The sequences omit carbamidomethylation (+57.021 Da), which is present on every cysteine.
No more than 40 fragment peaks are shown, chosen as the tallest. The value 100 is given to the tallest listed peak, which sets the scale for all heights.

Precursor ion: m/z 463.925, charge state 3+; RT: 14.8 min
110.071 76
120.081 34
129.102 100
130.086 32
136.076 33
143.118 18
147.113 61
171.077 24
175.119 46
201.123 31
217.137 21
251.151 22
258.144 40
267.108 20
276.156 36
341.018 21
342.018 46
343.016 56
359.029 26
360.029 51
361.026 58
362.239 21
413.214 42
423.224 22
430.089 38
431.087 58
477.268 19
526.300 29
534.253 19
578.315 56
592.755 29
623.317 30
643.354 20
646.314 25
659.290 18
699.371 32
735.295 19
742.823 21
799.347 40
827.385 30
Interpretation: NKLEVDITDSKK
Confidence in the match: 0.90
Mods: none
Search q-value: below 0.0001
Source protein: General vesicular transport factor p115 (USO1, P41541)
Protein's organism: Bos taurus
Labelled peaks: 129.102 (y1-18), 130.086 (y1-17), 147.113 (y1), 362.239 (y3), 477.268 (y4), 578.315 (y5), 699.371 (b6)

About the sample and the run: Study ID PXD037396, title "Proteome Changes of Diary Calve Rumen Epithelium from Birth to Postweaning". The specimen is from Bos taurus. The sample: strain: Holstein; material: rumen epithelium. Proteins were digested with trypsin. Note that the data were acquired on Q Exactive HF with HCD fragmentation.